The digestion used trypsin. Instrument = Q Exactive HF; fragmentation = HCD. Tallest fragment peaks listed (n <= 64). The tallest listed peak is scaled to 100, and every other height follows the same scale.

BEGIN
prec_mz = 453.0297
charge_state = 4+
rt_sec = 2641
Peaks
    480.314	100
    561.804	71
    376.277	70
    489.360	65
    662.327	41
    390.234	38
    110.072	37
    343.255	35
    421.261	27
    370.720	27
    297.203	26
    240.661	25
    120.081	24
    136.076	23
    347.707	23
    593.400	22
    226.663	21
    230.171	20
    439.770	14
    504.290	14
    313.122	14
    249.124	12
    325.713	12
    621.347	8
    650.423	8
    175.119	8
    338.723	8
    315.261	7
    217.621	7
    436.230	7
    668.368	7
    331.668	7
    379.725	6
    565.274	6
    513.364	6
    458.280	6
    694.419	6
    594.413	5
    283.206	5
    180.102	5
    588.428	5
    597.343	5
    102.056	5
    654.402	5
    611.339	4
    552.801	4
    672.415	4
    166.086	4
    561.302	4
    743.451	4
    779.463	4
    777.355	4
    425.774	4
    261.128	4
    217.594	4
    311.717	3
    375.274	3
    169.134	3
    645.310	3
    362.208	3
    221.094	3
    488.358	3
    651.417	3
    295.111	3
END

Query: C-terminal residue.
K = lysine.

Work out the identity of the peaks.
561.80 b8(2+), 376.28 y1, 489.36 y2, 390.23 b5(2+), 110.07 H immonium, 343.26 b1, 230.17 intact tag, 439.77 b6(2+), 504.29 b7(2+), 325.71 b4(2+), 650.42 b4, 315.26 a1, 513.36 b3, 588.43 y3, 102.06 E immonium, 611.34 b9(2+), 552.80 b8-H2O(2+), 779.46 b5

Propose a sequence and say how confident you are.
[TMT6plex]-LLGHEVEDVVIK[TMT6plex]
Reliability: 0.99
Probable co-eluting peptide: [TMT6plex]-LHVDPENFR [z=3] - 175.12 y1, 436.23 y3, 480.31 b2, 565.27 y4, 662.33 y5, 777.36 y6